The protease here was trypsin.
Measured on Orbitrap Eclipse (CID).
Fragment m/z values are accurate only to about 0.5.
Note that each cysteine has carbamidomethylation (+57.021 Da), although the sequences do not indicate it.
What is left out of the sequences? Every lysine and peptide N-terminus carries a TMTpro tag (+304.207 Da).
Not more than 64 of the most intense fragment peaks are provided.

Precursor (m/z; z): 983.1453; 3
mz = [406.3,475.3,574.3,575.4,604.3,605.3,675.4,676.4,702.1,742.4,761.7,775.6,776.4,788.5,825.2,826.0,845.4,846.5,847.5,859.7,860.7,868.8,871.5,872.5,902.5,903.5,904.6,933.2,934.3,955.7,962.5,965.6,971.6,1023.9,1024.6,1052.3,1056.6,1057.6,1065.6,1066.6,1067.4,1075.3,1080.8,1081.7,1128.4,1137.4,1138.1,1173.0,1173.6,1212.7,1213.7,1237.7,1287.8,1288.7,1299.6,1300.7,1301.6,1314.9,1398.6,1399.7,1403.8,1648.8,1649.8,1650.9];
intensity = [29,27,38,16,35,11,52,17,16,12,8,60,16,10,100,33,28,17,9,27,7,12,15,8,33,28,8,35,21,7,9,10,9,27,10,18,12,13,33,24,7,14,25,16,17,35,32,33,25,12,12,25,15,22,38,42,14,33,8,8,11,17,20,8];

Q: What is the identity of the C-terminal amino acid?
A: Arginine, symbol R.

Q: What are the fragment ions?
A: y4 475.3; y5 604.3; y6 675.4; y7 788.5; y8 845.4; y9 902.5; y10 1065.6; y11 1212.7; y12 1299.6; y13 1398.6; b1 406.3; b3 574.3; b5 742.4; b6 871.5; b8 1056.6; b12^2 775.6; b13 1648.8; b13^2 825.2; b14^2 868.8; b16^2 1023.9; b17^2 1052.3; b18^2 1080.8; b19^2 1137.4; b20^2 1173.0; b22^2 1287.8; b15-H2O^2 933.2; b3 M+1 575.4; y5 M+1 605.3; y6 M+1 676.4; y8 M+1 846.5; b6 M+1 872.5; y10 M+1 1066.6; y13 M+1 1399.7; b13 M+1 1649.8

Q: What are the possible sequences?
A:
- TPAPAEGQCADFVSFYGGLAETAQR (0.99)